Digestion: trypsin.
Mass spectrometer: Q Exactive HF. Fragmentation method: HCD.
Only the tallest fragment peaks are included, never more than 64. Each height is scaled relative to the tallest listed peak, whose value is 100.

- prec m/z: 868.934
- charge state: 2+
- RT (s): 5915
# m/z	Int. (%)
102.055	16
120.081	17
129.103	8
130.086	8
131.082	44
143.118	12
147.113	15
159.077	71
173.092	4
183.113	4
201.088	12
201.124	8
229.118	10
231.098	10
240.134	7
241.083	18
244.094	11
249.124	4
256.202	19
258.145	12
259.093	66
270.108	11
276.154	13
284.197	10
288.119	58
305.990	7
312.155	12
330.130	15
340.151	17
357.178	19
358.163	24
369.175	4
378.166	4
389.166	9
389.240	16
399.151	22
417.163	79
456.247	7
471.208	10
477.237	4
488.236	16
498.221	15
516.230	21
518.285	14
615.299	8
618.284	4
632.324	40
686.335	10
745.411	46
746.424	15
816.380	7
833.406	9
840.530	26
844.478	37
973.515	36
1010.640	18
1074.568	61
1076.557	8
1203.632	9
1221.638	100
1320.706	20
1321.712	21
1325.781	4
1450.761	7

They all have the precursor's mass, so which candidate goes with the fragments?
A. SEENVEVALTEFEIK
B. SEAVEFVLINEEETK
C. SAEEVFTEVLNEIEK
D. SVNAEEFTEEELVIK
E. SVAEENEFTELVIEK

C, SAEEVFTEVLNEIEK. Counting the matched b and y ions gives 2 for A, 5 for B, 15 for C, 1 for D and 6 for E.

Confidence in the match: very strong, 99%
Marked peaks:
mz,ion
147.113,y1 +K
276.154,y2 +E
389.240,y3 +I
518.285,y4 +E
632.324,y5 +N
745.411,y6 +L
844.478,y7 +V
973.515,y8 +E
1074.568,y9 +T
1221.638,y10 +F
1320.706,y11 +V
159.077,b2 +SA
288.119,b3 +E
417.163,b4 +E
516.230,b5 +V
129.103,y1-H2O
130.086,y1-NH3
258.145,y2-H2O
615.299,y5-NH3
1203.632,y10-H2O
270.108,b3-H2O
399.151,b4-H2O
498.221,b5-H2O
131.082,a2
389.166,a4
488.236,a5
173.092,int. AE-CO
201.088,int. AE
201.124,int. EV-CO
229.118,int. EV
231.098,int. TE
241.083,int. EE-H2O
244.094,int. NE
249.124,int. FT
259.093,int. EE
330.130,int. AEE
340.151,int. EEV-H2O
357.178,int. LNE
358.163,int. EEV
378.166,int. FTE
456.247,int. EVLN
477.237,int. EVFT
102.055,immonium E
120.081,immonium F
1321.712,y11+i